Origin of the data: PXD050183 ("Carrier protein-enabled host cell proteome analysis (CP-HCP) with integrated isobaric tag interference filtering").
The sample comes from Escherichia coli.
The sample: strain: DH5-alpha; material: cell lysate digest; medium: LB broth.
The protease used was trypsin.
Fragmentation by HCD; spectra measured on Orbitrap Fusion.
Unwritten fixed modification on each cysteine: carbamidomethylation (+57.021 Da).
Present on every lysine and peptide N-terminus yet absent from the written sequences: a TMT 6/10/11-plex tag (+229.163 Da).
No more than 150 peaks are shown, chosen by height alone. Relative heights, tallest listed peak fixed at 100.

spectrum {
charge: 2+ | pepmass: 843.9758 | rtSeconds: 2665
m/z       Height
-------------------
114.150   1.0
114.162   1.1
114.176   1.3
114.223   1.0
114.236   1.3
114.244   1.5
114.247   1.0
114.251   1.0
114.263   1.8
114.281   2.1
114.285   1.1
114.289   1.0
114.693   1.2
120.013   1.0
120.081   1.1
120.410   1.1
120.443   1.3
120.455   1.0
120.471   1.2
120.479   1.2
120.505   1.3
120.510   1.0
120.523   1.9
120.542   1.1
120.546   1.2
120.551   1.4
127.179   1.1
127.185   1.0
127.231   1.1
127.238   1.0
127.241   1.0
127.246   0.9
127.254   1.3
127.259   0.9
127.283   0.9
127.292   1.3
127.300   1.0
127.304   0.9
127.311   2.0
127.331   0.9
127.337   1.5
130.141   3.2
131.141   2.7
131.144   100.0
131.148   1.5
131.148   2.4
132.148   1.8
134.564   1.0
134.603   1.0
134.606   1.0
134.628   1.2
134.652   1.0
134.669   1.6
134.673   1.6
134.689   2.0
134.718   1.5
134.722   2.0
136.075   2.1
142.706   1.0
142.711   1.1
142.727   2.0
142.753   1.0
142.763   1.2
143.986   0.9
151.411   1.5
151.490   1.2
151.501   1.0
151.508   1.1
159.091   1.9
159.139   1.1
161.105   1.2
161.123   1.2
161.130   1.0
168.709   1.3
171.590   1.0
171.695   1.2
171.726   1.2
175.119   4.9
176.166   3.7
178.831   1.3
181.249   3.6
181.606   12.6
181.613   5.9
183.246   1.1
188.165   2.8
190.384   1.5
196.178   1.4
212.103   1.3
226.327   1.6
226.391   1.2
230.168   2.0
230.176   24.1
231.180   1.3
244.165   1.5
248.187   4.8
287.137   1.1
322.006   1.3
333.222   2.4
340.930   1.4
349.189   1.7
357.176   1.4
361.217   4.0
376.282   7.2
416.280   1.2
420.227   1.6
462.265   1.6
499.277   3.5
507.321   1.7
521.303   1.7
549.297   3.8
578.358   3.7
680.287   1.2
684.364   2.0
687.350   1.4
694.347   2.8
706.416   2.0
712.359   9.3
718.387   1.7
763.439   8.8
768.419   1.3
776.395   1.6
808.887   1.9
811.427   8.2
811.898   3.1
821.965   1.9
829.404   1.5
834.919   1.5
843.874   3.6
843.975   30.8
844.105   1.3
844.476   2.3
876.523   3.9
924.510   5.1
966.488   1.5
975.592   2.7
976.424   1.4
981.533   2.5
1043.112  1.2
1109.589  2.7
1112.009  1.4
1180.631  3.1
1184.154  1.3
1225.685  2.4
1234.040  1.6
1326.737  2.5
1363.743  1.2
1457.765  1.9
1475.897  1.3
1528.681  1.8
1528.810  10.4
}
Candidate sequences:
1. MTSYVIGQAMK	very strong
Modifications: only the fixed ones; Chemical formula: C69[13C]8H129N15[15N]2O20S2; Mass error: +7.1 ppm; Intensity explained: 51%; Bonds covered: 10 of 10; Source protein: D-alanyl-D-alanine carboxypeptidase DacA (dacA, P0AEB4); Protein positions: 78-88; Organism: Escherichia coli; Cleavage: one end was not made by the enzyme; Order taken from the database: none
What each peak is: 130.141 -> tag reporter; 131.141 -> tag reporter; 131.144 -> tag reporter; 131.148 -> tag reporter; 131.148 -> tag reporter; 132.148 -> tag reporter M+1; 136.075 -> imm Y; 333.222 -> a1; 361.217 -> b1; 376.282 -> y1; 462.265 -> b2; 507.321 -> y2; 521.303 -> a3; 549.297 -> b3; 578.358 -> y3; 684.364 -> a4; 694.347 -> b4-H2O; 706.416 -> y4; 712.359 -> b4; 763.439 -> y5; 811.427 -> b5; 843.975 -> p 2+; 844.476 -> p 2+ M+1; 876.523 -> y6; 924.510 -> b6; 975.592 -> y7; 981.533 -> b7; 1109.589 -> b8; 1180.631 -> b9; 1225.685 -> y9; 1326.737 -> y10